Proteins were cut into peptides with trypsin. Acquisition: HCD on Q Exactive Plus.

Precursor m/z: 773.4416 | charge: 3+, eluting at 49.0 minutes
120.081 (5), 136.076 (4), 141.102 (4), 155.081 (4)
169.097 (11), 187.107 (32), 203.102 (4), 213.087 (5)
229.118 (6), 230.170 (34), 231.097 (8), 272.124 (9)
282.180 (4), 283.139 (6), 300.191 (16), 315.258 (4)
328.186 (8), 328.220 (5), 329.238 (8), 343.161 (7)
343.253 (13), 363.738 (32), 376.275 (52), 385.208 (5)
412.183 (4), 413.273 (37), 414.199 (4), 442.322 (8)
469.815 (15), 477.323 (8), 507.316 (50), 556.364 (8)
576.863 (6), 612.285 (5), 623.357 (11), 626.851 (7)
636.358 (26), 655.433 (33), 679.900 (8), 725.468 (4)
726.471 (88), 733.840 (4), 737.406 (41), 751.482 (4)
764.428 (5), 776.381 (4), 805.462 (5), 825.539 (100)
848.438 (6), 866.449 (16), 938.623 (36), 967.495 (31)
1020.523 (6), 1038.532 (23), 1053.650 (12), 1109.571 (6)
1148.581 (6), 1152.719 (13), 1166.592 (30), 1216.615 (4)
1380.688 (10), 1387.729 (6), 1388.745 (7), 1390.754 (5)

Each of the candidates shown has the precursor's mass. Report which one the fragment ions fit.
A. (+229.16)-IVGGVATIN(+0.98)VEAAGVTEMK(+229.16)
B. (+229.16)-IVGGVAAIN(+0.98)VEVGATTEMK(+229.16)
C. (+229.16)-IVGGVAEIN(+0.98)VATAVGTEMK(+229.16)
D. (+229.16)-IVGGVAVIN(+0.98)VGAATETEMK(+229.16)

It is D, (+229.16)-IVGGVAVIN(+0.98)VGAATETEMK(+229.16).

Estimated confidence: 0.99
Peak annotations: b7 = 825.539; b6 = 726.471; y1 = 376.275; y2 = 507.316; y4 = 737.406; b8 = 938.623; cleaved tag = 230.170; b5 = 655.433; y6 = 967.495; y9 = 1166.592; y3 = 636.358; y7 = 1038.532; y5 = 866.449; b1 = 343.253; b10 = 1152.719; b9 = 1053.650; y11 = 1380.688; int. N(+0.98)VG = 272.124; int. VIN(+0.98) = 328.186; b4 = 556.364; b2 = 442.322; int. TE = 231.097; int. N(+0.98)VGA = 343.161; int. IN(+0.98) = 229.118; y9-H2O = 1148.581; y8 = 1109.571; y5-H2O = 848.438; y7-H2O = 1020.523; int. IN(+0.98)VG = 385.208; int. TE-H2O = 213.087; a1 = 315.258; int. TE-CO = 203.102